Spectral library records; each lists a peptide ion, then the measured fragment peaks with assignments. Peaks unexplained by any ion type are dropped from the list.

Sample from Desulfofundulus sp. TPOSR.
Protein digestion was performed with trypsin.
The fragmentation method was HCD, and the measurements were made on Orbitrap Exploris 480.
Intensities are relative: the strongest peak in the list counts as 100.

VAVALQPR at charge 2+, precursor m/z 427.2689
754.457 (41) [y7]
683.422 (83) [y6]
584.354 (100) [y5]
513.316 (49) [y4]
400.232 (14) [y3]
272.175 (26) [y2]
270.182 (10) [b3]
255.146 (16) [y2-17]
175.121 (12) [y1]
171.114 (66) [b2]
143.119 (52) [a2]
Reliability: high, 99%

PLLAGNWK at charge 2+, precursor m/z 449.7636
801.468 (61) [y7]
688.382 (100) [y6]
575.296 (46) [y5]
504.258 (17) [y4]
333.196 (15) [y2]
211.145 (49) [b2]
183.150 (82) [a2]
159.093 (9) [imm. W]
147.113 (7) [y1]
129.103 (17) [y1-18]
Reliability: high, 99%

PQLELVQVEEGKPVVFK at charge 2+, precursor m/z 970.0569
1600.892 (32) [y14]
1471.879 (37) [y13]
1358.779 (56) [y12]
1350.755 (25) [b12]
1259.708 (88) [y11]
1242.668 (34) [y11-17]
1165.618 (20) [b10]
1131.643 (53) [y10]
1036.571 (18) [b9]
1032.583 (62) [y9]
961.525 (20) [precursor-17^2]
907.537 (29) [b8]
808.458 (38) [b7]
774.496 (18) [y7]
680.405 (61) [b6]
589.373 (73) [y5]
581.332 (77) [b5]
553.341 (23) [a5]
468.247 (100) [b4]
393.256 (23) [y3]
339.203 (74) [b3]
294.184 (37) [y2]
226.120 (98) [b2]
198.124 (17) [a2]
129.103 (34) [y1-18]
Reliability: high, 99%